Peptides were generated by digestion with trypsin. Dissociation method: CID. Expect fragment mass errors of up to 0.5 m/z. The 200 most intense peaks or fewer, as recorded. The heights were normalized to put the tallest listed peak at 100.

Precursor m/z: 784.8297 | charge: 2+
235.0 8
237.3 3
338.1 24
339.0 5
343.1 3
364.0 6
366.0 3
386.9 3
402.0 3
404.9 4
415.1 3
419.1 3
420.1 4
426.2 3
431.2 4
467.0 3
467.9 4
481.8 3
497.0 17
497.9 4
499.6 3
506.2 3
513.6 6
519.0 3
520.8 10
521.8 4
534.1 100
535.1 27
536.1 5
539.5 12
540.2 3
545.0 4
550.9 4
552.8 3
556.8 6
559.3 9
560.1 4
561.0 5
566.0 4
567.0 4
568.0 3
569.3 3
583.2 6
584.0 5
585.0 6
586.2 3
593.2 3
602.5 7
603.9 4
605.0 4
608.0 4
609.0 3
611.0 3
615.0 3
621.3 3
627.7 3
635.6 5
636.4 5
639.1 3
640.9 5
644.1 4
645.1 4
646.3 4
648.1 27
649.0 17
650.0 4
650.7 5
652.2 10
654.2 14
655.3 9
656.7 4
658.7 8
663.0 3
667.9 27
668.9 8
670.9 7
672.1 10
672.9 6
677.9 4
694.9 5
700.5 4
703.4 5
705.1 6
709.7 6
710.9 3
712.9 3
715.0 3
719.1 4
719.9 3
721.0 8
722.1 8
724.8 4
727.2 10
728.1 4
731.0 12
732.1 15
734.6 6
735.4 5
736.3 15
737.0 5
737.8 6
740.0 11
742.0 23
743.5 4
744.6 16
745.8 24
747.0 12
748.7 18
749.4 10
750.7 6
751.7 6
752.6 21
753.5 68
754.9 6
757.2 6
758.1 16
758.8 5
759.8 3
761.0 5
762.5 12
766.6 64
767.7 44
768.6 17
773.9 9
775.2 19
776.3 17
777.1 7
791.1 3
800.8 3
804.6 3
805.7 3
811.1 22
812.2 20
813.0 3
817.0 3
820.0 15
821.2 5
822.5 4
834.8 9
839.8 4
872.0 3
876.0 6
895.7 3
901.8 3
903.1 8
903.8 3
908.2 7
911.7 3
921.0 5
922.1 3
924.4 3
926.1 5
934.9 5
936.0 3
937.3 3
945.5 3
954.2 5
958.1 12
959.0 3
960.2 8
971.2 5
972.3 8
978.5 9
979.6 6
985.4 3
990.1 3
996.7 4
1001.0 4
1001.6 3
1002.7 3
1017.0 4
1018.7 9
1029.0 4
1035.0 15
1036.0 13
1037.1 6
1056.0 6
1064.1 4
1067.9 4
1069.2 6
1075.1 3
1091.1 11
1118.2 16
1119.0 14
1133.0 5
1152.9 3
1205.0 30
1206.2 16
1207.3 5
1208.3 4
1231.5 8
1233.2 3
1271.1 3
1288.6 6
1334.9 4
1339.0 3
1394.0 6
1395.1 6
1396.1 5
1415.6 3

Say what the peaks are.
534.1 y4; 1205.0 y9; 667.9 y10^2; 648.1 y5; 535.1 y4 M+1; 338.1 y2; 811.1 y6; 1206.2 y9 M+1; 758.1 b6; 1118.2 y8; 1035.0 b8; 958.1 y7; 740.0 b6-H2O; 235.0 b2; 1231.5 b10; 903.1 b7-H2O; 364.0 b3; 959.0 y7 M+1; 611.0 b5

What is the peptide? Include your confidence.
YAESC(cam)M(ox)YNPVYR - 0.99

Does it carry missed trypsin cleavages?
Zero missed sites.

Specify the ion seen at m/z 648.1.
The signal at m/z 648.1 corresponds to y5, namely the last 5 residues (NPVYR), charge 1+.

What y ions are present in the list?
y2, y4, y5, y6, y7, y8, y9 and y10.